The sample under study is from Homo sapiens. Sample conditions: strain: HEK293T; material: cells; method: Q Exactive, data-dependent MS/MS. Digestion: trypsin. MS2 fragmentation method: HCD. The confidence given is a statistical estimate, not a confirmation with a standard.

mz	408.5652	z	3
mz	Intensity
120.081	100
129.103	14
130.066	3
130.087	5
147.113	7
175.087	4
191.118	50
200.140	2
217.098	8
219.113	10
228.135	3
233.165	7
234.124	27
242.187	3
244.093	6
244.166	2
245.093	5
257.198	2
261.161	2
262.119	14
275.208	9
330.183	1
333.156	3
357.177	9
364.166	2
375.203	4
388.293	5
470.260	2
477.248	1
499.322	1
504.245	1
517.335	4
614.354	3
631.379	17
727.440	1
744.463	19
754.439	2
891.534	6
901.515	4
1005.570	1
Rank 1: AFNFLNEIKK (prob. 99%)
Monoisotopic mass: 1222.6710 Da; Precursor mass error: +2.3 ppm; Intensity explained: 91%; Cleavages seen: 8 of 9; Taxon: Homo sapiens; Neutral mass: 1222.674 Da; Order not shown by the fragments: A1-F2
Peak labels: 120.081: F immonium | 191.118: a2 | 234.124: internal FN-CO | 744.463: y6 | 631.379: y5 | 262.119: internal FN | 129.103: y1-H2O | 219.113: b2 | 275.208: y2 | 357.177: internal LNE | 147.113: y1 | 233.165: internal FL-CO | 891.534: y7 | 244.093: internal NE | 388.293: y3 | 130.087: y1-NH3 | 375.203: internal NFL | 517.335: y4 | 614.354: y5-NH3 | 333.156: b3 | 242.187: internal IK | 228.135: internal LN | 257.198: y2-H2O | 261.161: internal FL | 470.260: internal LNEI | 200.140: internal LN-CO | 499.322: y4-H2O | 504.245: internal FLNE | 727.440: y6-NH3 | 1005.570: y8